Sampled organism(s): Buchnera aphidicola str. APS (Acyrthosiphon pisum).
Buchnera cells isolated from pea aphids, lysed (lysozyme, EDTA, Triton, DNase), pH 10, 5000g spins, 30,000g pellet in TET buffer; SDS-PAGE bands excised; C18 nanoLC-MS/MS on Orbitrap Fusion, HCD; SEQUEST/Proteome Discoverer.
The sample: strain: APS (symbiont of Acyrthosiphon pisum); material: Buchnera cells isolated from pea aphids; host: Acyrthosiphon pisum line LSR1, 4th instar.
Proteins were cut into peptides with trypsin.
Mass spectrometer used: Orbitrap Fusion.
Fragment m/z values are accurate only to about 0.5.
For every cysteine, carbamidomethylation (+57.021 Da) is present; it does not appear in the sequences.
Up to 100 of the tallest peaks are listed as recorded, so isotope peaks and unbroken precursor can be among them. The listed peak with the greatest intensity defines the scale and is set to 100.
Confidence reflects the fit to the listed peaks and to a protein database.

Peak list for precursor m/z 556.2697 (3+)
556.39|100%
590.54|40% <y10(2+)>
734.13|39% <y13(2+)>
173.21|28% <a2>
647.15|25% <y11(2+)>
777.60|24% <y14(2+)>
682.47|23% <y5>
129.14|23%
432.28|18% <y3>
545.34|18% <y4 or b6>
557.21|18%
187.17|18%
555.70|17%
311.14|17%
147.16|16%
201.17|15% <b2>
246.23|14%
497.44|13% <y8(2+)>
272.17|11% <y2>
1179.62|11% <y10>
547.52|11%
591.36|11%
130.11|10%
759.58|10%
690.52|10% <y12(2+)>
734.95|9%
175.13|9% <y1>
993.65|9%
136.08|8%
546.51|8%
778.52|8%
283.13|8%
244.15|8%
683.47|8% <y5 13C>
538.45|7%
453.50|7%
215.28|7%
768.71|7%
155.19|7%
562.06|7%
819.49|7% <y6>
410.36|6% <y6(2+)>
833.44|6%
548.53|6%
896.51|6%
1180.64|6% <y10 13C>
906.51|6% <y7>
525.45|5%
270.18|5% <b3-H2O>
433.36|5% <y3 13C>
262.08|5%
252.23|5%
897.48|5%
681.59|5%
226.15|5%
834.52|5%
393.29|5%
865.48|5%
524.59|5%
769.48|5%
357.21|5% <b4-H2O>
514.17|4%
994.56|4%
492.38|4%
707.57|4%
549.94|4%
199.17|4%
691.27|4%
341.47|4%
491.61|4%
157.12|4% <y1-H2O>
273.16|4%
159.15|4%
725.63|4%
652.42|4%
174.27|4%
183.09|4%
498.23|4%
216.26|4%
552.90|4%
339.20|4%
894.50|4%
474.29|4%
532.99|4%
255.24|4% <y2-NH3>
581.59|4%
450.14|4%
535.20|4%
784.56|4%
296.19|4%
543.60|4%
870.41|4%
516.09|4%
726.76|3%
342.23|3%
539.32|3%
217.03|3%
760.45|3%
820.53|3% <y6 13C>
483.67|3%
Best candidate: LSSSLGESSHHICPR - very strong
Bond coverage: 12 of 14; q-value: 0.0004; Protein match: Ribonuclease E (rne, P57429); Residues: 392-406; Observed mass: 1665.787 Da